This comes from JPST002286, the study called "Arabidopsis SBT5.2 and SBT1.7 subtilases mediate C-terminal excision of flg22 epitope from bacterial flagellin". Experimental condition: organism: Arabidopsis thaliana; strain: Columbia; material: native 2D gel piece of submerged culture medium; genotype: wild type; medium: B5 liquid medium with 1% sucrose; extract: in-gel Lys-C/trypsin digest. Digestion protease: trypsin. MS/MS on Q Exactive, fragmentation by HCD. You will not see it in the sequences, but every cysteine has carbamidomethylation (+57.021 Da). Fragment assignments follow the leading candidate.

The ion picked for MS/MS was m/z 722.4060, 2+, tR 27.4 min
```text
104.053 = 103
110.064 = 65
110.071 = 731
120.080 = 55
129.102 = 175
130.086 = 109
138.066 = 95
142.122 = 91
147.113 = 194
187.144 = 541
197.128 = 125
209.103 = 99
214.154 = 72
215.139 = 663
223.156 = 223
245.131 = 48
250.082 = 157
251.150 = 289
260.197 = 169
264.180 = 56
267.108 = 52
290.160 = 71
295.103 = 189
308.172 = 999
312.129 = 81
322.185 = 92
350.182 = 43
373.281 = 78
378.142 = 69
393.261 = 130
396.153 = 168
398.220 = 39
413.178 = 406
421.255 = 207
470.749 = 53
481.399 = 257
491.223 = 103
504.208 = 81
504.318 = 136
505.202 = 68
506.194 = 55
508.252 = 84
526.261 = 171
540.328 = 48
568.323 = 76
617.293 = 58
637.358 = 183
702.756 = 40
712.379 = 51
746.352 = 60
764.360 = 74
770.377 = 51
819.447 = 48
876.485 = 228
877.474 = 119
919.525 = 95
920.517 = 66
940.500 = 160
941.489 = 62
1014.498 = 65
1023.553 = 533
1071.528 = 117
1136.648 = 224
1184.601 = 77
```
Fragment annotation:
147.113 → y1 +K
260.197 → y2 +I
373.281 → y3 +L
504.318 → y4 +M
876.485 → y8
1023.553 → y9 +F
308.172 → b3 +VAH
421.255 → b4 +L
568.323 → b5 +F
712.379 → b7 +GS
470.749 → b9^2 +VE
1071.528 → b10 +M
129.102 → y1-18
130.086 → y1-17
290.160 → b3-18
393.261 → a4
540.328 → a5
209.103 → int(AH)
223.156 → int(HL-28)
245.131 → int(ML)
251.150 → int(HL)
322.185 → int(AHL)
398.220 → int(HLF)
104.053 → immonium M
110.071 → immonium H
120.080 → immonium F
Rank 1: VAHLFGSVEMLIK
Reliability: confident
Modified residues: none; Monoisotopic mass: 1442.7956 Da; Precursor mass error: +1.3 ppm; Explained intensity: 50%; Backbone bonds with an ion: 8 of 12; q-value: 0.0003